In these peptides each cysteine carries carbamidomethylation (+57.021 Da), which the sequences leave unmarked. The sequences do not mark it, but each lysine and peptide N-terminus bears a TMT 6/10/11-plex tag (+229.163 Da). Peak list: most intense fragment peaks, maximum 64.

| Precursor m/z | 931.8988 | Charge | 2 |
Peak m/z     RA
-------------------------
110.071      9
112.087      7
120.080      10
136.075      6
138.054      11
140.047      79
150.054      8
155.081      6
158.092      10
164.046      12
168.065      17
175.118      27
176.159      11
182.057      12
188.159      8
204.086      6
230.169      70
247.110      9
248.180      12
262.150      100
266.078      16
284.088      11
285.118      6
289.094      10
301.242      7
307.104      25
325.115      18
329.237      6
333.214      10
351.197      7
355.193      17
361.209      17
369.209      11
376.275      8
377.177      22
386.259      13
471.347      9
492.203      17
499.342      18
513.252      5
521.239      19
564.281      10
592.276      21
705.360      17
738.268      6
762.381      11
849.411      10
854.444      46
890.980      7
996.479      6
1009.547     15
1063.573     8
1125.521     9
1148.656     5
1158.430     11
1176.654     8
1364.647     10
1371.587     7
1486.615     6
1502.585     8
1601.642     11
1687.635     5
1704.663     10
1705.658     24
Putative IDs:
1. MCALGSFEMDDDSR (prob. 0.99)
Modified residues: only the fixed ones
Formula: C72[13C]4H120N19[15N]O28S3
Calculated monoisotopic mass: 1861.7848 Da
Share of listed intensity explained: 45%
Cleavages seen: 12 of 13
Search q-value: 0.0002
Residues the ladder does not order: M9-D10
Peak annotations:
175.118: y1
262.150: y2
377.177: y3
492.203: y4
738.268: y6
1158.430: y10
1502.585: y13
361.209: b1
521.239: b2
592.276: b3
705.360: b4
762.381: b5
849.411: b6
996.479: b7
1125.521: b8
1371.587: b10
1486.615: b11
1601.642: b12
158.092: y1-NH3
333.214: a1
564.281: a3
112.087: immonium R-NH3
120.080: immonium F
230.169: tag ion

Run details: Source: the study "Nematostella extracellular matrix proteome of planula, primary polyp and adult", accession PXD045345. Derived from Nematostella vectensis. Experimental condition: material: decellularized mesoglea (extracellular matrix). Enzyme: trypsin. Acquisition was done on Q Exactive.